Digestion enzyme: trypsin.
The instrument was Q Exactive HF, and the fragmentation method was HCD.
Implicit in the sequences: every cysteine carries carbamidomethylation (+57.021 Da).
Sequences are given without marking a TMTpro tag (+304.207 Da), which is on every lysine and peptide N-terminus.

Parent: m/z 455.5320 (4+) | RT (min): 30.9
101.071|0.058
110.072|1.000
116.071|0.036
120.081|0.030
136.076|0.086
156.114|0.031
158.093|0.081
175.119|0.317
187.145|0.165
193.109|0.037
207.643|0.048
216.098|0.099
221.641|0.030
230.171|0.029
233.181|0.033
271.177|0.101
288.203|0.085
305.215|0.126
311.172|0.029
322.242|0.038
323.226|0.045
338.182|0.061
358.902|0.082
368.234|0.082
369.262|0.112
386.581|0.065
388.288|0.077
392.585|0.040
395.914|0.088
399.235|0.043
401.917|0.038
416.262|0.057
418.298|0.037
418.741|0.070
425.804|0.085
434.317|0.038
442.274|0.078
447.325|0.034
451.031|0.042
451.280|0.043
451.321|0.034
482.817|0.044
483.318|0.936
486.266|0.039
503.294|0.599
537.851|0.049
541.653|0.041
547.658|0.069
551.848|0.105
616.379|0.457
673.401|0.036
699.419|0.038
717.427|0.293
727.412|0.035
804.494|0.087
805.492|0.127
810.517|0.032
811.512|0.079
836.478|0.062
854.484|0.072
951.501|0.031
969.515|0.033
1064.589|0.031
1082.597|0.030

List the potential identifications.
KLDHTLSQIR
Probability: 0.99

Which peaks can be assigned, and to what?
y(1)+: 175.119
y(2)+: 288.203
y(3)+: 416.262
y(4)+: 503.294
y(5)+: 616.379
y(6)+: 717.427
y(7)+: 854.484
y(8)+: 969.515
y(9)+: 1082.597
b(1)++: 369.262
b(2)++: 425.804
b(3)++: 483.318
b(4)++: 551.848
b(4)+++: 368.234
b(5)+++: 401.917
y(1)-NH3+: 158.093
y(2)-NH3+: 271.177
y(3)-NH3+: 399.235
y(4)-NH3+: 486.266
y(6)-H2O+: 699.419
y(7)-H2O+: 836.478
y(7)-H2O++: 418.741
y(8)-H2O+: 951.501
y(9)-H2O+: 1064.589
precursor-H2O++++: 451.031
precursor-NH3++++: 451.280
internal-SQ: 216.098
immonium Q: 101.071
immonium H: 110.072
tag ion: 305.215

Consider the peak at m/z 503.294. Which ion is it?
m/z 503.294 is due to y(4)+, that is, the last 4 residues (SQIR), charge 1+.